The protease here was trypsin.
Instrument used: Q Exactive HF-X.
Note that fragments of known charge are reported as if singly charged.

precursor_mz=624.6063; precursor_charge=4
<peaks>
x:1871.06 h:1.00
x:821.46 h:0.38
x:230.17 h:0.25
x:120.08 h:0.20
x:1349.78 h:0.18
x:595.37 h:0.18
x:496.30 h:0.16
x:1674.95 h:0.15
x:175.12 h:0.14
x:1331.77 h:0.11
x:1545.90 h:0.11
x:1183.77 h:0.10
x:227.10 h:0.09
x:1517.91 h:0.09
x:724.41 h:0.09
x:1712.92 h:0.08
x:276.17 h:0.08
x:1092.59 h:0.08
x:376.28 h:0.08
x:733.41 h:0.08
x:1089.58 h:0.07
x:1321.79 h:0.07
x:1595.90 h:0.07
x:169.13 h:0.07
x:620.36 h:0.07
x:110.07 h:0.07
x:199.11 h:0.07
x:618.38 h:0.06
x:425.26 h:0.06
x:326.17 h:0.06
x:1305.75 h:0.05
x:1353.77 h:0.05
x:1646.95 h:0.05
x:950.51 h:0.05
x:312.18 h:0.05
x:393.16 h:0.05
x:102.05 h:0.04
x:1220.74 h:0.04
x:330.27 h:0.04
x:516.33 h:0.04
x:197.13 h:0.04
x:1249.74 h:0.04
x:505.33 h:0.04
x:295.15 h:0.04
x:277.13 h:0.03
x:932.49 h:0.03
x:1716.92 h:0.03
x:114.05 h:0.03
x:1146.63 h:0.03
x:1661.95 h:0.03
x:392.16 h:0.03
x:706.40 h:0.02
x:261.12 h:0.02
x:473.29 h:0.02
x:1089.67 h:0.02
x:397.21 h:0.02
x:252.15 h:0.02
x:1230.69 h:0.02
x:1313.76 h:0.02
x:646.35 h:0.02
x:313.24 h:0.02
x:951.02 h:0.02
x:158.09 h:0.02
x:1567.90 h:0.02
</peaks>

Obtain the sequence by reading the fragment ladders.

With m/z 624.6063 and charge 4+, the precursor has a neutral mass of 2494.396 Da.

Here is the y series, read from the C-terminus and starting from water plus a proton (19.018):
y1 175.12: +156.10 = R
y2 312.18: +137.06 = H
y3 425.26: +113.08 = L/I
y4 496.30: +71.04 = A
y5 595.37: +99.07 = V
y6 724.41: +129.04 = E
y7 821.46: +97.05 = P
y8 950.51: +129.05 = E
y10 1146.63: +196.12 = maybe P + V; order not shown
y(n) 1661.95: +515.32 = a gap of unknown composition
Mass difference, last y ion to MH+: 833.45 = a gap of unknown composition

b ladder, starting at 1.007 for a proton, read from the N-terminus:
b1 114.05: +113.04 = A with the terminal +42.01
b2 261.12: +147.07 = F
b3 618.38: +357.26 = K(+229.16)
b4 733.41: +115.03 = D
b(n) 1349.78: +616.37 = a gap of unknown composition
b(n) 1545.90: +196.12 = maybe P + V; order not shown
b(n) 1674.95: +129.05 = E

Joining the ladders at b 733.41 and y 1661.95: 101.05 = T

Combined: [Acetyl]-AFK[TMT6plex]DT[gap 515.32][gap 196.12]EPEVALHR. These steps give only the mass of each gap. Each L may be isoleucine.

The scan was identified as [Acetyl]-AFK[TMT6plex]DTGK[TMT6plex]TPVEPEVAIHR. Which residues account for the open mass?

515.32 Da is GK[TMT6plex]T, whose residues add up to 515.327.
196.12 Da is PV, whose residues add up to 196.121.
Total: 2494.395 Da calculated, 2494.396 Da from the precursor.

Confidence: very high
Peak labels:
821.46: y7
230.17: intact tag
120.08: imm. F
1349.78: b8
595.37: y5
496.30: y4
1674.95: b11
175.12: y1
1331.77: b8-H2O
1545.90: b10
227.10: internal EP
1517.91: a10
724.41: y6
733.41: b4
1321.79: a8
169.13: internal PV-CO
620.36: internal FK[TMT6plex]D
110.07: imm. H
199.11: internal TP
618.38: b3
425.26: y3
326.17: internal PVE
1646.95: a11
950.51: y8
312.18: y2
102.05: imm. E
516.33: internal TGK[TMT6plex]
197.13: internal PV
505.33: internal FK[TMT6plex]
295.15: y2-NH3
932.49: y8-H2O
114.05: b1
1146.63: y10
1661.95: y13
706.40: y6-H2O
261.12: b2
473.29: internal K[TMT6plex]D
397.21: internal PEVA
951.02: b13²⁺
158.09: y1-NH3